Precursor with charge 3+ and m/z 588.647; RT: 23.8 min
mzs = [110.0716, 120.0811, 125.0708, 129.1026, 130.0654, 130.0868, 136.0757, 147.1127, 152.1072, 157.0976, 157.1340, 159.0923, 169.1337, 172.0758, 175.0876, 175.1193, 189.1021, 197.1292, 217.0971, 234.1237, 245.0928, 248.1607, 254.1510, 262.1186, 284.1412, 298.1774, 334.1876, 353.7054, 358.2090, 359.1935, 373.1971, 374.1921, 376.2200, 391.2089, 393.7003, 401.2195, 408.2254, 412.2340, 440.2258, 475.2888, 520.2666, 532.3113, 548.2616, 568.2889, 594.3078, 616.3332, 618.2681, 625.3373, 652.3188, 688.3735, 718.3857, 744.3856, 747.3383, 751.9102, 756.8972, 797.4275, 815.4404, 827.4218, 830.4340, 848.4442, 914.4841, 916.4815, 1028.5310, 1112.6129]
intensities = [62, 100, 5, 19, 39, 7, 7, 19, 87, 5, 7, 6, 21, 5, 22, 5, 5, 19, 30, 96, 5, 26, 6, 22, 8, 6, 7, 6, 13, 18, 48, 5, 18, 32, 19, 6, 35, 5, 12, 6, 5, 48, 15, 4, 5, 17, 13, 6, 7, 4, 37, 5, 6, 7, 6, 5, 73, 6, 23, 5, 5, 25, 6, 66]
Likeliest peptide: NFGK[Crotonyl]HPVTPWGVQTK - 99%
Mods: crotonylation on K4
Monoisotopic mass: 1762.9155 Da
Explained intensity: 70%
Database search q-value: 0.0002
Protein: Large ribosomal subunit protein uL2 (rplB, P60424)
Residues: 239-253
Organism: Escherichia coli
Neutral mass: 1762.919 Da
Order not fixed by the main ion series: N1-F2, G3-K4, P6-V7
Annotated peaks: imm H = 110.07, imm F = 120.08, y1-H2O = 129.10, y1-NH3 = 130.09, y1 = 147.11, int. GV = 157.10, imm W = 159.09, int. PV-CO = 169.13, int. PV = 197.13, a2 = 234.12, b2-NH3 = 245.09, y2 = 248.16, int. GK[Crotonyl] = 254.15, b2 = 262.12, int. PW = 284.14, int. PVT = 298.18, int. K[Crotonyl]H = 334.19, y3-H2O = 358.21, y3-NH3 = 359.19, y3 = 376.22, int. GK[Crotonyl]H = 391.21, int. FGK[Crotonyl] = 401.22, y7 2+ = 408.23, y4 = 475.29, y5 = 532.31, int. PWGVQ = 568.29, y11-H2O 2+ = 616.33, y11 2+ = 625.34, b5 = 652.32, y6 = 718.39, y13 2+ = 751.91, y7-H2O = 797.43, y7 = 815.44, b7-H2O = 830.43, b7 = 848.44, y8 = 916.48, b9-H2O = 1028.53, y10 = 1112.61

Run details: organism=Escherichia coli. The study asks whether lysine crotonylation occurs in Escherichia coli and how the crotonyltransferase YjgM affects polymyxin resistance through crotonylation of PmrA. Crotonylated peptides were enriched from whole-cell protein digests and analysed by LC-MS/MS. Only one wild-type run is deposited here. Sample conditions: material: whole-cell protein; genotype: wild type; extract: crotonyl-lysine peptide enrichment. The peptides result from digestion with trypsin. Mass spectrometer Q Exactive, fragmentation HCD.